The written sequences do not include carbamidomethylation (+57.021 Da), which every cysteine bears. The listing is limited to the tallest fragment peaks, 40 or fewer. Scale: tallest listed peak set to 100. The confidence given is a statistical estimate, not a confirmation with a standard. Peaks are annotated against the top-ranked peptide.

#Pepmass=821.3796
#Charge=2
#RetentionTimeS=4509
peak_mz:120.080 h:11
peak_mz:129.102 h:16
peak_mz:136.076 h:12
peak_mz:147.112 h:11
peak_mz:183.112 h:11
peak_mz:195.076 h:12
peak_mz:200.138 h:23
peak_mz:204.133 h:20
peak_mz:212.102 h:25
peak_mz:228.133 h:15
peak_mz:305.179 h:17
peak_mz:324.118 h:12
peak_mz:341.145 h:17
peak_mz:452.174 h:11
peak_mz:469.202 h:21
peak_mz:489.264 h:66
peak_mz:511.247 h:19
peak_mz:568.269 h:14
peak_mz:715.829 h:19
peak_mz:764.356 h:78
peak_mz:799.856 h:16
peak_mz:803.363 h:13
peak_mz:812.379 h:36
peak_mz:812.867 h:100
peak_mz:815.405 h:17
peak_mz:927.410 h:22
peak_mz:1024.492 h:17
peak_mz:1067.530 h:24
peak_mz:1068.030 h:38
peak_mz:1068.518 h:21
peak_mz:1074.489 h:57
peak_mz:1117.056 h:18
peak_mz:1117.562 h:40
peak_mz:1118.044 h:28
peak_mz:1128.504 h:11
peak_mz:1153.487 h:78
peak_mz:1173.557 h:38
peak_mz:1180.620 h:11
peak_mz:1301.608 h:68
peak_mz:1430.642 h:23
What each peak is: 120.08 is imm. F; 129.10 is y1-H2O; 147.11 is y1; 195.08 is b2-NH3; 204.13 is y2; 212.10 is b2; 228.13 is int GAV; 305.18 is y3; 324.12 is b3-NH3; 341.15 is b3; 452.17 is b5-NH3; 469.20 is b5; 489.26 is y5; 568.27 is b6; 715.83 is y13^2; 764.36 is y14^2; 812.38 is prec-H2O^2; 812.87 is prec-NH3^2; 927.41 is y8; 1074.49 is y9; 1153.49 is b10; 1173.56 is y10; 1301.61 is y12; 1430.64 is y13
Likeliest peptide: NPEGAVFTWEPSTGK with a sodium ion in place of a proton (+21.982 Da); the site is not settled
Certainty: very likely, 90%
Neutral mass: 1640.745 Da

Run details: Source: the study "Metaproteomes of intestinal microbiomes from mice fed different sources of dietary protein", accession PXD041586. Recorded for this sample: strain: C57BL/6J; material: feces; treatment: 20% casein protein diet. Enzyme: trypsin. Spectra from Q Exactive HF, fragmentation method HCD.